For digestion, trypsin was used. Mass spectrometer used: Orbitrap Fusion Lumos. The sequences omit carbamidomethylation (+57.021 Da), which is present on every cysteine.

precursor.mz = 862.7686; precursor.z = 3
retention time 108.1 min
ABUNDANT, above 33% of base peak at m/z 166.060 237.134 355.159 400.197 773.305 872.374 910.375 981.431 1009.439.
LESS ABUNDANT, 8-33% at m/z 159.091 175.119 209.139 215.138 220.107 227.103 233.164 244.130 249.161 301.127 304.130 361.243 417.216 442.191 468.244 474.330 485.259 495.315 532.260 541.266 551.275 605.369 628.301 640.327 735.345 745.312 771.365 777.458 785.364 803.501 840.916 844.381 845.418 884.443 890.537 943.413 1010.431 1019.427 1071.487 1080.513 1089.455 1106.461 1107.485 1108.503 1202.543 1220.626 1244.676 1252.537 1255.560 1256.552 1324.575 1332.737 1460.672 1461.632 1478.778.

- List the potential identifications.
  VHYLDEDHVFSPEQITAMLLTK - very strong, 99%

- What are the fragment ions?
  b7 at 872.374, b2 at 237.134, b8 at 1009.439, b3 at 400.197, internal PEQ at 355.159, y11 at 1244.676, a2 at 209.139, a9 at 1080.513, y3 at 361.243, b5 at 628.301, y8 at 890.537, y4 at 474.330, y13 at 1478.778, y5 at 605.369, internal ITAM at 417.216, a7 at 844.381, b11-H2O at 1324.575, b10 at 1255.560, internal TAM at 304.130, internal SPEQ at 442.191, y7 at 777.458, internal PEQI at 468.244, internal PEQITA at 640.327, b9 at 1108.503

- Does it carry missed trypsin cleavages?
  No.

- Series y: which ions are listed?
  y3, y4, y5, y7, y8, y11 and y13.

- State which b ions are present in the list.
  b2, b3, b5, b7, b8, b9 and b10.

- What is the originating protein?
  Uncharacterized protein (g.21443, A0A1B6GU52, Cuerna arida), residues 126 to 147; number of other genes with the same peptide: 3.